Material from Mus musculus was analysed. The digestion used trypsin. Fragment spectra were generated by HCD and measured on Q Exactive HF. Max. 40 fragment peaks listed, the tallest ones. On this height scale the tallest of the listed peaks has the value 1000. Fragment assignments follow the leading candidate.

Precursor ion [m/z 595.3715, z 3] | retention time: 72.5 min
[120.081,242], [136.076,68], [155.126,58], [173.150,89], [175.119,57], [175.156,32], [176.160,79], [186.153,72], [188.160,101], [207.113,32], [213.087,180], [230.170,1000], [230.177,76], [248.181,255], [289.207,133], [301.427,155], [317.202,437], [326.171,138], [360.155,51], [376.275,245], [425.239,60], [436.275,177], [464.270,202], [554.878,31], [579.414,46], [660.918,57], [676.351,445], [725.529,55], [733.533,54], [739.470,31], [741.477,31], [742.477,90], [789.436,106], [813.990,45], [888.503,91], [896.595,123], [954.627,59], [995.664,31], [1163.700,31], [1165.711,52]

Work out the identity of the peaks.
imm F 120.081
imm Y 136.076
internal PD 213.087
intact tag 230.170
a1 289.207
b1 317.202
internal PDI 326.171
internal FPD 360.155
y1 376.275
internal PDIV 425.239
a2 436.275
b2 464.270
y5 2+ 554.878
y7 2+ 660.918
b4 676.351
y2 733.533
b5 789.436
b6 888.503
y3 896.595
y4 995.664

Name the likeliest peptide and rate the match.
[+229.1629]-SFPDIVYK[+229.1629]K[+229.1629] [very high]

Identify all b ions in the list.
b1, b2, b4, b5 and b6.

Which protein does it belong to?
Dihydropyrimidinase-related protein 5 (Dpysl5, Q9EQF6), residues 466 to 474.

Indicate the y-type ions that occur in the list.
y1, y2, y3, y4, y5 and y7.

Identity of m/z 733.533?
It is y2 at m/z 733.533: the last 2 residues (KK), charge 1+.